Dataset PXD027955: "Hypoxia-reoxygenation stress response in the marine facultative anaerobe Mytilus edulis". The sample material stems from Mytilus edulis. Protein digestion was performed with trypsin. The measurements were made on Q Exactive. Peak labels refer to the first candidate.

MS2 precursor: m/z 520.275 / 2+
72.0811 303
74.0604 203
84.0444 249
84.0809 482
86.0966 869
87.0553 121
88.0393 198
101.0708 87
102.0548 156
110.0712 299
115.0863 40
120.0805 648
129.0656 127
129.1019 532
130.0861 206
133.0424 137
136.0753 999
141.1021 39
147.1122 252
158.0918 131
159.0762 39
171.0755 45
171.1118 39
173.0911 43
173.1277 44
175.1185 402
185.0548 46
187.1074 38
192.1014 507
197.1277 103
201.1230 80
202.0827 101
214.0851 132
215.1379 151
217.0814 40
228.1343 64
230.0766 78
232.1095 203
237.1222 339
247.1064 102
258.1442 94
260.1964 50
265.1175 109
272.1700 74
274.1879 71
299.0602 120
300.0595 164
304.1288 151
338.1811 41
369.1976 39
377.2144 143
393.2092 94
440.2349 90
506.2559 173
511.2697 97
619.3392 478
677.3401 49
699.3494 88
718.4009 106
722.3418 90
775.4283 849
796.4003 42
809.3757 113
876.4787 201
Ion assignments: y1 175.12 | y3 377.21 | y4 506.26 | y5 619.34 | y6 718.40 | y7 775.43 | y8 876.48 | b2 265.12 | y1-NH3 158.09 | b2-H2O 247.11 | b3-H2O 304.13 | a2 237.12 | parent-H2O^2+ 511.27 | TG internal 159.08 | TGV internal 258.14 | Imm-V 72.08 | Imm-T 74.06 | Imm-E-H2O 84.04 | Imm-L/I 86.10 | Imm-E 102.05 | Imm-Y 136.08
Peptide call: YTGVLETTR
Posterior probability: 99%
Modified residues: none; Formula: C45H74N12O16; Monoisotopic mass: 1038.5346 Da; Intensity explained: 51%; Cleavages seen: 7 of 8; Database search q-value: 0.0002; Source protein: MYO3 (MEDL_10437, A0A8S3QLR7); Location: 1072-1080; Organism: Mytilus edulis; Order not shown by the fragments: none